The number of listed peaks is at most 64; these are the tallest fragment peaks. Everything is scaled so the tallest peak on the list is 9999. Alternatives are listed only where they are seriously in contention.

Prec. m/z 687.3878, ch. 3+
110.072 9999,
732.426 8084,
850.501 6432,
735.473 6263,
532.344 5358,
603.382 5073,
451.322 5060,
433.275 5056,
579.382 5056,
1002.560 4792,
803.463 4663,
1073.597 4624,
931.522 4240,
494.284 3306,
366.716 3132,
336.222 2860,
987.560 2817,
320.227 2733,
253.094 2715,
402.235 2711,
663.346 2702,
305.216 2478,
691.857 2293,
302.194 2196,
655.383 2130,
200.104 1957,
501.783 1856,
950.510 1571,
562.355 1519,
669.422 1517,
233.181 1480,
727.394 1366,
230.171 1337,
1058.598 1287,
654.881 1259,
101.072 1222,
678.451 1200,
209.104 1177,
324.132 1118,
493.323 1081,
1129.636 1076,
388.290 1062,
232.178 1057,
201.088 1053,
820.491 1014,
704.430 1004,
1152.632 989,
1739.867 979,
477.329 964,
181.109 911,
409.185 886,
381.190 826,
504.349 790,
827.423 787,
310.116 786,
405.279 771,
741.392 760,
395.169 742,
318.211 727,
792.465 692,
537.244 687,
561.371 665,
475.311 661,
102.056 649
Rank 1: [TMTpro]-QVAEAQAAHDGVQK[TMTpro] 99%
Modifications: a TMTpro tag on the N-terminus and a TMTpro tag on K14
Monoisotopic mass: 2059.1307 Da
Explained intensity: 75%
Cleavages seen: 13 of 13
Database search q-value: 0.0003
Taxon: Mus musculus
Order taken from the database: none
Peak assignments: imm(H) (110.072), b4 (732.426), y5 (850.501), y4 (735.473), b2 (532.344), b3 (603.382), y1 (451.322), b1 (433.275), y2 (579.382), b7 (1002.560), b5 (803.463), b8 (1073.597), b6 (931.522), y6^2 (494.284), y6 (987.560), int. HD (253.094), b10^2 (663.346), intact tag (305.216), b11^2 (691.857), int. AQ (200.104), y2-17 (562.355), y7 (1058.598), imm(Q) (101.072), y3 (678.451), int. AH (209.104), int. AHD (324.132), y8 (1129.636), int. AE (201.088), a4 (704.430), int. AH-28 (181.109), int. HDGV (409.185), a2 (504.349), int. HDG (310.116), a1 (405.279), b12^2 (741.392), int. AAHD (395.169), y2-18 (561.371), imm(E) (102.056)

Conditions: The sample was prepared from Mus musculus. Sample conditions: run type: fraction series; material: white adipose tissue; fraction: basic pH reverse phase fraction 19. Digestion: trypsin. Instrument: Q Exactive HF; fragmentation: HCD.